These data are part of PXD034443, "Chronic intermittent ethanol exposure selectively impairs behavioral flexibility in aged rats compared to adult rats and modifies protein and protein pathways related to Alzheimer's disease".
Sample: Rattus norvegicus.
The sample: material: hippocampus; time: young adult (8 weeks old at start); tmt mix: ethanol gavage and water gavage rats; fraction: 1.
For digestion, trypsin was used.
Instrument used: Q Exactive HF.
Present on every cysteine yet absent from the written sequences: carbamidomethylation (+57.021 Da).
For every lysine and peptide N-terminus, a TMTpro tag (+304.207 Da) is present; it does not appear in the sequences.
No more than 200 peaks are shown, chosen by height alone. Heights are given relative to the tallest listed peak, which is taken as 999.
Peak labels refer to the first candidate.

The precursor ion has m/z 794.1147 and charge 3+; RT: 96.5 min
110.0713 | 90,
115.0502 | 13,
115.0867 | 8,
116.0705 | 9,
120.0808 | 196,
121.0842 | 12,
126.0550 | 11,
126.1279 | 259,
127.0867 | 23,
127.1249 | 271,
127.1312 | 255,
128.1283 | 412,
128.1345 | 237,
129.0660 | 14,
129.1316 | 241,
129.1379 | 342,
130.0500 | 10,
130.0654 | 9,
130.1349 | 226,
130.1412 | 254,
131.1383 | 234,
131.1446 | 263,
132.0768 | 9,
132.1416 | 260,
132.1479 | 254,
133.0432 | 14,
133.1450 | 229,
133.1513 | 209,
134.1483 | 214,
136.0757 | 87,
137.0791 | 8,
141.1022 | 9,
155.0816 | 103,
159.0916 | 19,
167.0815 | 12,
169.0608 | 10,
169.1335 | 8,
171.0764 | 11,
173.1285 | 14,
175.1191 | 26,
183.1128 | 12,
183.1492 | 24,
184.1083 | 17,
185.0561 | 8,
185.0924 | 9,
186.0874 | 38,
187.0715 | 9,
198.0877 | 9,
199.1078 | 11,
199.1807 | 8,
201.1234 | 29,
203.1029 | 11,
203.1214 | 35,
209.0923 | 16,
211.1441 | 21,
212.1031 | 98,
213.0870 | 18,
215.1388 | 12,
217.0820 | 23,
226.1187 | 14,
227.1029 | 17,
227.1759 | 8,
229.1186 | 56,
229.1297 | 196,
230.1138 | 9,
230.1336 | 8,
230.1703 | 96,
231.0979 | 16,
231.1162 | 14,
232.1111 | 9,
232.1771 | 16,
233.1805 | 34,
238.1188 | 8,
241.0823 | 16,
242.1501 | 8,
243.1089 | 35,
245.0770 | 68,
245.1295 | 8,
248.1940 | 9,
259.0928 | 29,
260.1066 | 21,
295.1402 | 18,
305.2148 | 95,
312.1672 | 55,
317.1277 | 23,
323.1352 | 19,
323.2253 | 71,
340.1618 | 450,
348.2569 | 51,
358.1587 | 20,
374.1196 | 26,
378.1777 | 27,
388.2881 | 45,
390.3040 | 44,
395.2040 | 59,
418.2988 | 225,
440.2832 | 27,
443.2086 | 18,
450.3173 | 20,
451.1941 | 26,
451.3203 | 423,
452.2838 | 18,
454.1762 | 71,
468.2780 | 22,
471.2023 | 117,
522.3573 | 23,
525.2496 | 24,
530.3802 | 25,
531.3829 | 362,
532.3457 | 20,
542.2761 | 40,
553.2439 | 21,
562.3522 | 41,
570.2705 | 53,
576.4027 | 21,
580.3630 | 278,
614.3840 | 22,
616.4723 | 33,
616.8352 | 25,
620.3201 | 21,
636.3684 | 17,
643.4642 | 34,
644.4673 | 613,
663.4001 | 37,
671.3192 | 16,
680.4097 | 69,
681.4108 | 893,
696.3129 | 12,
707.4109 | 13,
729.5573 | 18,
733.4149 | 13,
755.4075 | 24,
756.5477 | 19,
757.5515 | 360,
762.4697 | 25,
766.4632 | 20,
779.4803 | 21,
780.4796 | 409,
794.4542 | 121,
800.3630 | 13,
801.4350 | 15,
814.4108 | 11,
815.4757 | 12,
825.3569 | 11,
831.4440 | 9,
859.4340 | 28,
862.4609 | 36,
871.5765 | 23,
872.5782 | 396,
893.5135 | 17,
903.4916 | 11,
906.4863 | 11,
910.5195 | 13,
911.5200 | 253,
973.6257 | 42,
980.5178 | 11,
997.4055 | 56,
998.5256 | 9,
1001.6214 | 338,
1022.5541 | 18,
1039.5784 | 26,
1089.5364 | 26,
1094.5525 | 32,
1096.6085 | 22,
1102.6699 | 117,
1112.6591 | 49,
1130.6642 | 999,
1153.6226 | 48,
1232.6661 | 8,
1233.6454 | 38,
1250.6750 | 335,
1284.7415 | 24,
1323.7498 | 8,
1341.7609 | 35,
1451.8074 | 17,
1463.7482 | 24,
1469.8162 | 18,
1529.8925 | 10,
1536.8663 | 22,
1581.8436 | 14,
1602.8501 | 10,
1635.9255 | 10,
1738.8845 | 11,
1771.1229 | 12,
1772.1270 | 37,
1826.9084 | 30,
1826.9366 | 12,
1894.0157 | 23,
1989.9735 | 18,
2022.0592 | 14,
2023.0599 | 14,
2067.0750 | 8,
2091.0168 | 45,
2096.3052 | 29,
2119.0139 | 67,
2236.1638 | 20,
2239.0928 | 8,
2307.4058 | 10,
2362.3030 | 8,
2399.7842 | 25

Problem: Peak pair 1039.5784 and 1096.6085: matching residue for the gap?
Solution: The two peaks differ by 57.0301; this matches glycine (G), residue mass 57.0215.

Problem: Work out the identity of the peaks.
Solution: 451.3203: y1; 580.3630: y2; 681.4108: y3; 780.4796: y4; 911.5200: y5; 1039.5784: y6; 1096.6085: y7; 1153.6226: y8; 1250.6750: y9; 418.2988: b1; 531.3829: b2; 644.4673: b3; 757.5515: b4; 872.5782: b5; 1001.6214: b6; 1130.6642: b7; 1284.7415: b9; 1341.7609: b10; 1469.8162: b11; 562.3522: y2-H2O; 663.4001: y3-H2O; 762.4697: y4-H2O; 893.5135: y5-H2O; 1022.5541: y6-NH3; 1232.6661: y9-H2O; 1233.6454: y9-NH3; 616.8352: y9-H2O²⁺; 1112.6591: b7-H2O; 1323.7498: b10-H2O; 1451.8074: b11-H2O; 390.3040: a1; 616.4723: a3; 729.5573: a4; 973.6257: a6; 1102.6699: a7; 115.0502: GG internal; 127.0867: PG-CO internal; 155.0816: PG internal; 173.1285: VT-CO internal; 183.1128: VT-H2O internal; 186.0874: GQ internal; 199.1078: EP-CO internal; 199.1807: LI-CO internal; 201.1234: VT internal; 203.1029: TE-CO internal; 203.1214: MV-CO internal; 209.0923: EP-H2O internal; 212.1031: PGG internal; 213.0870: TE-H2O internal; 217.0820: DE-CO internal; 227.1029: EP internal; 227.1759: LI internal; 229.1186: ID internal; 231.0979: TE internal; 231.1162: MV internal; 232.1111: QM-CO internal; 241.0823: EE-H2O internal; 243.1089: GGQ internal; 245.0770: DE internal; 259.0928: EE internal; 260.1066: QM internal; 317.1277: GQM internal; 340.1618: PGGQ internal; 358.1587: IDE internal; 374.1196: DEE internal; 471.2023: PGGQM internal; 570.2705: PGGQMV internal; 305.2148: whole tag; 126.1279: reporter ion; 127.1249: reporter ion; 127.1312: reporter ion; 128.1283: reporter ion; 128.1345: reporter ion; 129.1316: reporter ion; 129.1379: reporter ion; 130.1349: reporter ion; 130.1412: reporter ion; 131.1383: reporter ion; 131.1446: reporter ion; 132.1416: reporter ion; 132.1479: reporter ion; 133.1450: reporter ion; 133.1513: reporter ion; 134.1483: reporter ion

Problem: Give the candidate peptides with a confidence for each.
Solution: LLIIDEEPGGQMVTEK, probability 99%

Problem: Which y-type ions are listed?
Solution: y1, y2, y3, y4, y5, y6, y7, y8 and y9.

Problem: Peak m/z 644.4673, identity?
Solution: m/z 644.4673 is b3: the first 3 residues (LLI), charge 1+.